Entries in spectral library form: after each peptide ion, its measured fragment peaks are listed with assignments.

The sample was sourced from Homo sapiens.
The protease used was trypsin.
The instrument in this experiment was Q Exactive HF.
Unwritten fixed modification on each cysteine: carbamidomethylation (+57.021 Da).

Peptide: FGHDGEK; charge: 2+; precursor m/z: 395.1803
110.071 / 273 "Imm-H"
115.087 / 41
116.071 / 37
120.081 / 999 "Imm-F"
129.102 / 574 "y1-H2O"
130.086 / 257 "y1-NH3"
147.113 / 381 "y1"
157.097 / 87
159.092 / 44
170.060 / 44
173.093 / 34
173.129 / 237
175.119 / 138
177.103 / 48 "a2"
181.134 / 48
183.150 / 126
185.093 / 67
195.089 / 112
201.087 / 76
201.123 / 53
211.145 / 49
214.629 / 89
226.155 / 125
228.134 / 40
244.166 / 666
253.094 / 92
254.149 / 46
272.125 / 46
276.173 / 39
277.678 / 46
287.155 / 40
293.136 / 155 "y5(2+)"
308.677 / 59
310.115 / 75 "int GHD"
321.646 / 115 "y6(2+)"
322.674 / 50
331.198 / 155
333.178 / 111 "y3"
341.182 / 118
342.151 / 35
355.179 / 56
361.219 / 51
400.219 / 59
410.245 / 114
428.259 / 274
439.161 / 64 "int HDGE"
448.202 / 137 "y4"
454.227 / 36
457.181 / 46 "b4"
472.251 / 41
489.278 / 62
496.180 / 61
529.278 / 44
541.336 / 39
547.289 / 265
573.305 / 60
582.346 / 49
583.322 / 70
585.265 / 44 "y5"
587.390 / 42
588.394 / 129
602.363 / 42
638.389 / 37
642.285 / 162 "y6"
Certainty: secure

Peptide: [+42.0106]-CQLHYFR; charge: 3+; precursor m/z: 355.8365
110.062 / 31
110.071 / 999 "Imm-H"
110.081 / 30
112.022 / 60
112.088 / 38 "Imm-R-NH3"
116.017 / 174
116.071 / 29
120.081 / 120 "Imm-F"
130.032 / 33
136.076 / 327 "Imm-Y"
140.016 / 64
144.012 / 108
147.114 / 34
157.044 / 43
158.027 / 144
158.093 / 67 "y1-NH3"
166.062 / 53
175.054 / 181 "a1"
175.119 / 342 "y1"
185.039 / 48
190.099 / 44
196.145 / 75
197.129 / 103
201.124 / 36
203.049 / 66 "b1"
214.156 / 57
215.139 / 124
220.075 / 65
223.155 / 73 "int LH-CO"
224.141 / 34
234.125 / 50
237.103 / 33
240.099 / 39
243.134 / 185
251.048 / 61
251.101 / 36
251.149 / 90 "int LH"
260.105 / 77
273.135 / 38 "int HY-CO"
277.133 / 35
283.144 / 81
286.012 / 28
300.147 / 31
301.131 / 49 "int HY"
305.161 / 90 "y2-NH3"
307.085 / 27
311.659 / 658 "y4(2+)"
313.097 / 31 "b2-H2O"
316.651 / 28
322.188 / 412 "y2"
331.108 / 67 "b2"
334.188 / 78
350.685 / 53
362.181 / 150
368.201 / 104 "y5(2+)"
373.194 / 30
414.714 / 30
423.222 / 76
423.718 / 334 "y6-NH3(2+)"
468.227 / 49 "y3-NH3"
485.252 / 873 "y3"
497.251 / 31
622.312 / 325 "y4"
735.395 / 49 "y5"
Certainty: probable